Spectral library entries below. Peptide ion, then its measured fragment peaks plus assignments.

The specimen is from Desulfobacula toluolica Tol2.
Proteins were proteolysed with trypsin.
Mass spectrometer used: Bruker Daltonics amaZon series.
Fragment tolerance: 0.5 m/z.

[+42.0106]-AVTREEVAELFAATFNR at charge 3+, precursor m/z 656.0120
picco 289.01: 484 (y2);
picco 290.26: 141;
picco 362.62: 148;
picco 391.85: 168;
picco 436.18: 1888 (y3);
picco 514.70: 321 (b9^2);
picco 515.22: 178;
picco 520.25: 227 (y4-NH3);
picco 525.21: 399;
picco 537.24: 1659 (y4);
picco 558.62: 134;
picco 559.14: 136;
picco 571.26: 479;
picco 571.65: 216;
picco 578.48: 123;
picco 589.92: 182;
picco 608.29: 1149 (y5);
picco 624.21: 134;
picco 628.21: 136;
picco 632.41: 164;
picco 635.77: 138;
picco 637.74: 187;
picco 639.41: 377;
picco 643.61: 136;
picco 644.88: 2451;
picco 650.56: 9999;
picco 676.15: 164;
picco 684.21: 201 (y12^2);
picco 696.21: 123;
picco 706.81: 142;
picco 739.15: 156;
picco 757.22: 187;
picco 766.33: 2510 (b14^2);
picco 787.21: 129;
picco 788.60: 149;
picco 792.91: 179;
picco 819.41: 222;
picco 826.32: 196;
picco 826.69: 238 (y14^2);
picco 827.45: 139;
picco 828.42: 259;
picco 831.03: 1001;
picco 839.84: 242 (b15^2);
picco 872.82: 255;
picco 873.39: 126;
picco 874.61: 123;
picco 897.41: 162;
picco 929.73: 131;
picco 936.01: 246;
picco 936.53: 123;
picco 1028.49: 164;
picco 1030.46: 133;
picco 1142.61: 125;
picco 1357.52: 4550;
picco 1430.65: 3515
P(correct): 99%

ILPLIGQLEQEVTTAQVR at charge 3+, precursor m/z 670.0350
picco 174.88: 1031 (y1);
picco 196.81: 441;
picco 198.86: 427;
picco 226.88: 767;
picco 274.00: 2988 (y2);
picco 307.26: 818;
picco 338.10: 361 (y6^2);
picco 387.63: 364 (y7^2);
picco 402.19: 6288 (y3);
picco 422.01: 362;
picco 425.64: 663;
picco 437.30: 988 (b4);
picco 448.82: 325;
picco 473.28: 6620 (y4);
picco 501.40: 334;
picco 505.37: 345;
picco 516.06: 1156 (y9^2);
picco 522.21: 380;
picco 524.05: 470;
picco 541.81: 337;
picco 548.21: 402;
picco 550.32: 4170 (b5);
picco 554.66: 343;
picco 574.34: 5781 (y5);
picco 580.81: 479 (y10^2);
picco 582.75: 1805;
picco 588.65: 3259;
picco 594.95: 2617;
picco 604.88: 573;
picco 610.71: 1769;
picco 613.49: 489;
picco 617.78: 6562 (b11^2);
picco 622.39: 338;
picco 637.36: 1319 (y11^2);
picco 644.82: 447;
picco 652.33: 469;
picco 653.26: 3698;
picco 658.38: 5478 (b12-H2O^2 or y6-NH3);
picco 661.10: 1054;
picco 664.16: 9062 (precursor-H2O^3);
picco 665.54: 1323;
picco 667.34: 1595 (b12^2);
picco 685.35: 1067;
picco 687.50: 740;
picco 689.43: 467;
picco 692.07: 684;
picco 695.21: 374;
picco 701.81: 379;
picco 708.98: 1415 (b13-H2O^2);
picco 717.91: 4838 (b13^2);
picco 718.27: 4145;
picco 719.44: 1689;
picco 723.01: 346;
picco 726.21: 424;
picco 730.18: 6152 (y13^2);
picco 735.50: 1086 (b7);
picco 738.25: 489;
picco 745.01: 317;
picco 750.81: 1344;
picco 759.16: 9999;
picco 784.33: 524;
picco 786.27: 864 (y14^2);
picco 794.91: 4377 (b15-H2O^2);
picco 795.38: 7543;
picco 803.91: 1531;
picco 804.31: 1561 (b15^2);
picco 805.95: 501;
picco 823.26: 730;
picco 848.38: 669 (b8);
picco 862.41: 322;
picco 867.98: 1181;
picco 868.37: 1371 (b16^2);
picco 873.29: 1340;
picco 883.01: 981;
picco 917.73: 6591 (b17^2);
picco 977.68: 330 (b9);
picco 1033.81: 423;
picco 1234.77: 3122 (b11);
picco 1333.69: 441 (b12);
picco 1535.56: 3059 (b14);
picco 1762.20: 1095;
picco 1781.79: 6415 (y16);
picco 1837.74: 1210
P(correct): 99%

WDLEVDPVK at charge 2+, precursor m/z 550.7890
picco 146.94: 478 (y1);
picco 158.98: 232;
picco 184.97: 159;
picco 213.94: 180;
picco 284.95: 1804;
picco 301.94: 2419 (b2);
picco 343.15: 2500 (y3);
picco 370.11: 256;
picco 390.13: 435;
picco 398.20: 232;
picco 399.07: 266;
picco 402.33: 135;
picco 415.19: 1396 (b3);
picco 458.20: 2344 (y4);
picco 467.02: 142;
picco 478.20: 219;
picco 499.21: 330;
picco 500.16: 149;
picco 511.22: 142;
picco 516.20: 217 (a4);
picco 526.10: 308 (b4-H2O);
picco 527.23: 400;
picco 528.22: 756;
picco 533.52: 388;
picco 539.08: 140;
picco 542.27: 9999;
picco 544.20: 1208 (b4);
picco 546.81: 190;
picco 555.66: 150;
picco 572.22: 214;
picco 588.67: 135;
picco 616.30: 242;
picco 625.40: 158;
picco 626.15: 355;
picco 627.31: 679;
picco 643.26: 848 (b5);
picco 646.75: 267;
picco 647.40: 135;
picco 654.61: 161;
picco 685.25: 134;
picco 686.36: 1658 (y6);
picco 696.02: 172;
picco 701.43: 153;
picco 711.35: 206;
picco 712.28: 317;
picco 713.28: 180;
picco 719.45: 939;
picco 740.39: 313 (b6-H2O);
picco 741.17: 346;
picco 742.22: 202;
picco 752.23: 262;
picco 758.32: 1638 (b6);
picco 769.27: 238;
picco 799.48: 3415 (y7);
picco 839.39: 148;
picco 914.40: 324 (y8);
picco 916.61: 135;
picco 920.41: 143;
picco 932.65: 139;
picco 937.37: 260 (b8-NH3);
picco 985.48: 191
P(correct): 99%

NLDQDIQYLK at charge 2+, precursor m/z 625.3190
picco 146.86: 1351;
picco 168.81: 545;
picco 199.86: 5703;
picco 210.84: 958;
picco 227.85: 3642;
picco 260.09: 1115 (y2);
picco 310.01: 642;
picco 343.03: 1459 (b3);
picco 358.15: 626;
picco 378.61: 459;
picco 423.22: 4143 (y3);
picco 425.30: 855;
picco 463.44: 489;
picco 464.21: 572;
picco 471.11: 1217 (b4);
picco 488.01: 797;
picco 511.70: 647 (y8^2);
picco 517.21: 1087;
picco 534.27: 461 (y4-NH3);
picco 539.01: 625;
picco 545.20: 542;
picco 550.26: 492;
picco 551.28: 4385 (y4);
picco 557.11: 494;
picco 568.27: 2434 (y9^2 or b5-H2O);
picco 572.19: 3049;
picco 575.19: 768;
picco 578.01: 1007;
picco 585.33: 483;
picco 586.24: 1528 (b5);
picco 598.92: 756;
picco 600.81: 588;
picco 603.99: 1032;
picco 606.42: 615;
picco 607.80: 1486;
picco 608.22: 3372;
picco 611.42: 1076;
picco 616.83: 6265;
picco 620.07: 1252;
picco 621.28: 5601;
picco 622.85: 1549;
picco 659.29: 608;
picco 664.38: 3203 (y5);
picco 672.16: 825;
picco 676.75: 526;
picco 682.19: 2520 (b6-NH3);
picco 688.60: 1353;
picco 699.38: 2965 (b6);
picco 717.30: 687;
picco 746.76: 2503;
picco 768.82: 592;
picco 775.21: 577;
picco 779.46: 2793 (y6);
picco 783.61: 494;
picco 796.99: 505;
picco 810.34: 572 (b7-NH3);
picco 816.21: 1136;
picco 827.35: 1787 (b7);
picco 831.89: 580;
picco 861.81: 531;
picco 907.48: 3200 (y7);
picco 973.41: 617 (b8-NH3);
picco 990.39: 1368 (b8);
picco 1004.41: 542 (y8-H2O);
picco 1022.54: 9999 (y8);
picco 1024.29: 767;
picco 1086.49: 3329 (b9-NH3);
picco 1103.57: 1488 (b9);
picco 1104.50: 1482;
picco 1110.81: 518
P(correct): 99%